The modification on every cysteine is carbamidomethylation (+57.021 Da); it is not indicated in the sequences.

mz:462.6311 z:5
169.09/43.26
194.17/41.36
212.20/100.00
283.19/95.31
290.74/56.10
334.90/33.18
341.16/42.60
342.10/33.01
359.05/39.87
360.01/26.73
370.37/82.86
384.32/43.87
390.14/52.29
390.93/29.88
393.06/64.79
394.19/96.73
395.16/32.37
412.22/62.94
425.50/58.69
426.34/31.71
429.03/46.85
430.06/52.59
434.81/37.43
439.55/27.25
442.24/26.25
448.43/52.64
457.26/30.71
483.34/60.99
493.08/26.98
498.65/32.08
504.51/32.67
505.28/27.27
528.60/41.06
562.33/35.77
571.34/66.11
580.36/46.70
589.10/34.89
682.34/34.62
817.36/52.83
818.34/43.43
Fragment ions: 212.20 (y2 +GK(+8)), 283.19 (y3 +A), 412.22 (y4 +E), 483.34 (y5 +A), 580.36 (y6 +P), 457.26 (b8^2+), 194.17 (y2-H2O), 169.09 (b2-H2O), 442.24 (b4-H2O), 571.34 (y11^2+ or b5-H2O)
First choice: EGK(+8)HEPVQPSAHHSAEPAEAGK(+8) (99%)
Modifications: a heavy SILAC label on K3 and a heavy SILAC label on K22; Formula: C85[13C]12H149N27[15N]4O34; Share of listed intensity explained: 31%; Bond coverage: 6 of 21; Observed mass: 2308.119 Da; Order taken from the database: E1-Q8, P9-E16, G21-K22

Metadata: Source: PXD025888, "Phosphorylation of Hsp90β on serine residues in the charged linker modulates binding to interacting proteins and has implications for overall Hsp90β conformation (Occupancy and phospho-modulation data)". This sample is of Homo sapiens origin. Mass spectrometer: Orbitrap Fusion. Fragments were measured at unit resolution, so match them within 0.5 m/z.